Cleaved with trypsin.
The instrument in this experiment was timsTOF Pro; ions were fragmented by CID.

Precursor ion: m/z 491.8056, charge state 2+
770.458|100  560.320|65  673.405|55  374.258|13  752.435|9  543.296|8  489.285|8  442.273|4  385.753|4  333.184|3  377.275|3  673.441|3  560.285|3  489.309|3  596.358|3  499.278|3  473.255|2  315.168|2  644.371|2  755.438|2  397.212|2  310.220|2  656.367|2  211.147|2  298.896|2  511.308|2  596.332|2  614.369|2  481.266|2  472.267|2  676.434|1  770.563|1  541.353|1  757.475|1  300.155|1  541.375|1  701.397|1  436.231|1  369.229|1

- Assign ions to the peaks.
  211.147 is internal LP | 300.155 is internal LAD | 310.220 is b_3 | 315.168 is internal DAK | 374.258 is y_3 | 397.212 is internal PLAD | 442.273 is y_8^2 | 489.285 is y_4 | 543.296 is y_5-NH3 | 560.320 is y_5 | 656.367 is y_6-NH3 | 673.405 is y_6 | 752.435 is y_7-H2O | 770.458 is y_7

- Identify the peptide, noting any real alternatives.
  1. VLPLADAKR, very high

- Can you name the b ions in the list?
  b3.

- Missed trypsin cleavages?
  Yes, 1: after K8.